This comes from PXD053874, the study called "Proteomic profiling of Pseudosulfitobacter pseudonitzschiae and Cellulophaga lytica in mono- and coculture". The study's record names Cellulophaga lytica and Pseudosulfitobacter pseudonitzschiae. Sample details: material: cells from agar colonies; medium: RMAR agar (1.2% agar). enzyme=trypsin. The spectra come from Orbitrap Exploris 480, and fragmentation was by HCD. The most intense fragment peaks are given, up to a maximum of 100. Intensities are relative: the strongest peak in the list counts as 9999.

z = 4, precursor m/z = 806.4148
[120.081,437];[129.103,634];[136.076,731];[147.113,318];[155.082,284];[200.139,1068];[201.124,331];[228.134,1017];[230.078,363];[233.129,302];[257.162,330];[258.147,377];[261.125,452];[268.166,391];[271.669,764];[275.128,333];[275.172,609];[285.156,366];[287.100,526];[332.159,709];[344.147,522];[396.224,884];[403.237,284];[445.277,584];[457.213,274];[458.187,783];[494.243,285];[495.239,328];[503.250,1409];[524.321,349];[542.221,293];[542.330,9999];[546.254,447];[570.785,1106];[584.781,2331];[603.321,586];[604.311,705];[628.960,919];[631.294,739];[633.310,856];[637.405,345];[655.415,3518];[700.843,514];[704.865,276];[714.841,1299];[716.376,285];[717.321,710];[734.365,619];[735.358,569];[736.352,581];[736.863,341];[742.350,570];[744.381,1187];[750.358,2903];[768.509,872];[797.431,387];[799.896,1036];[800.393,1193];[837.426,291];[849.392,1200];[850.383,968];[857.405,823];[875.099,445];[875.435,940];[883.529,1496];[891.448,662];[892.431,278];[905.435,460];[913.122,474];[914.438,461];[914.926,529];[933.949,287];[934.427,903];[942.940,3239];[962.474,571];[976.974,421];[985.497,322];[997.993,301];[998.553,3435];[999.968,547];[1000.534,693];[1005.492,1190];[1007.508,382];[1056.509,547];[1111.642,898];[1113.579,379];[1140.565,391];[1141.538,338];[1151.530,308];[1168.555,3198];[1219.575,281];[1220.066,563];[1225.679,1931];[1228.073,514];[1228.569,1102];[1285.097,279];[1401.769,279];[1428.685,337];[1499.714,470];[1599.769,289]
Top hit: LNHEHIFNYPYAVDNGINLDDILPGLQK [almost certain, 99%]
Error: +4.8 ppm | Intensity explained: 76% | Bond coverage: 24 of 27 | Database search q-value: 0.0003 | Protein: Aminoglycoside phosphotransferase (Celly_1374, F0RHT7) | Order taken from the database: L1-N2, H3-E4, G25-L26
Labelled peaks: y1 +K at 147.113; y2 +Q at 275.172; y4 +GL at 445.277; y5 +P at 542.330; y5^2 at 271.669; y6 +L at 655.415; y7 +I at 768.509; y8 +D at 883.529; y9 +D at 998.553; y10 +L at 1111.642; y11 +N at 1225.679; b2 +LN at 228.134; b4 +HE at 494.243; b5 +H at 631.294; b6 +I at 744.381; b7 +F at 891.448; b8 +N at 1005.492; b8^2 at 503.250; b9 +Y at 1168.555; b9^2 at 584.781; b10^2 +P at 633.310; b11 +Y at 1428.685; b11^2 at 714.841; b12 +A at 1499.714; b12^2 at 750.358; b13^2 +V at 799.896; b14^2 +D at 857.405; b15^2 +N at 914.438; b16^2 +G at 942.940; b16^3 at 628.960; b18^2 +IN at 1056.509; b21^2 +LDD at 1228.073; y1-H2O at 129.103; y2-H2O at 257.162; y2-NH3 at 258.147; b9-NH3 at 1151.530; b15-H2O^2 at 905.435; b16-NH3^2 at 934.427; b21-NH3^2 at 1219.575; a2 at 200.139; a9 at 1140.565; int PG at 155.082; int DN at 230.078; int YP-CO at 233.129; int YP at 261.125; int LPG at 268.166; int NGI at 285.156; int DNG at 287.100; int PYA at 332.159; int LDD at 344.147; int PGLQ at 396.224; int NLDD at 458.187; int PYAVD at 546.254; imm. F at 120.081; imm. Y at 136.076; b13^2 iso1 at 800.393; b21-NH3^2 iso1 at 1220.066; b21^2 iso1 at 1228.569